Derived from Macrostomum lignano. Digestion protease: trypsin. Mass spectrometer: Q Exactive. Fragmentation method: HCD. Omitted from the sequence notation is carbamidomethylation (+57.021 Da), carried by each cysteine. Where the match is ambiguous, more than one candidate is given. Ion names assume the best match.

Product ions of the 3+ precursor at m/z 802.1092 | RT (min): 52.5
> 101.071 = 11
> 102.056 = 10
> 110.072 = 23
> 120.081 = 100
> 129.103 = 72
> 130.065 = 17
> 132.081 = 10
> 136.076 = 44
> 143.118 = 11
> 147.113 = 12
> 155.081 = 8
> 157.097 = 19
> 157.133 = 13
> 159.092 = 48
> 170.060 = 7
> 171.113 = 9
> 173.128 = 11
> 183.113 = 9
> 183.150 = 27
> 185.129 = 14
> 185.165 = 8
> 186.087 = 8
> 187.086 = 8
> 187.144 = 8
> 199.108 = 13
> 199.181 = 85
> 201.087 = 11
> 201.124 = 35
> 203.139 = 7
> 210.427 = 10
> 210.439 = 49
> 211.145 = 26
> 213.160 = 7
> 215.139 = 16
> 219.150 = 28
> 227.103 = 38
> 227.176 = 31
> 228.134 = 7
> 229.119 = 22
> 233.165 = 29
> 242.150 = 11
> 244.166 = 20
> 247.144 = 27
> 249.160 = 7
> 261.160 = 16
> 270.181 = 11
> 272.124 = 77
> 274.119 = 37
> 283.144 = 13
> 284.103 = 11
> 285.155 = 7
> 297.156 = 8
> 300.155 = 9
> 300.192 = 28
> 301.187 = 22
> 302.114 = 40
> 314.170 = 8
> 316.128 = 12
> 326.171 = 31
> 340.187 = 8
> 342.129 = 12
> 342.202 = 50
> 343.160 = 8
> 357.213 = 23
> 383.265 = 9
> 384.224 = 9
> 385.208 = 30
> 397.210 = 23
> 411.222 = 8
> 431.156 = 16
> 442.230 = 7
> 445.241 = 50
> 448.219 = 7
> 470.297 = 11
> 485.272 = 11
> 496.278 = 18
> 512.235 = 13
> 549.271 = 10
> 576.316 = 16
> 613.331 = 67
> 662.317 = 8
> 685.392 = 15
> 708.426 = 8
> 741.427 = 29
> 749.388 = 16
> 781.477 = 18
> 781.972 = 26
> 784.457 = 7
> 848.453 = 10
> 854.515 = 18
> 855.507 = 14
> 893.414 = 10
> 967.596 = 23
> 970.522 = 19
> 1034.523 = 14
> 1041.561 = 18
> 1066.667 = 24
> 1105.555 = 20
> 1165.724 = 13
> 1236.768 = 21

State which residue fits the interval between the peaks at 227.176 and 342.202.
Here the gap is 115.026, a match for aspartate (D) with its residue mass of 115.027.

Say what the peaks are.
102.06 [imm E], 129.10 [y1-18], 147.11 [y1], 159.09 [imm W], 199.18 [a2], 227.18 [b2], 270.18 [internal VAV], 300.16 [internal EVA], 326.17 [internal PEV], 342.13 [internal DPE], 342.20 [b3], 383.27 [internal AVVL], 397.21 [internal PEVA], 431.16 [internal DWE], 445.24 [y5], 496.28 [internal PEVAV], 613.33 [y7], 741.43 [y8], 781.48 [y16^2], 781.97 [y16^2 13C], 854.52 [y9], 967.60 [y10], 1066.67 [y11], 1165.72 [y12], 1236.77 [y13]

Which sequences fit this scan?
LLDWEADPEVAVVLIKPAPGSGK (0.99)

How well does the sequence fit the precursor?
Computed m/z 802.1089, giving +0.3 ppm error.

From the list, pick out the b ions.
b2 and b3.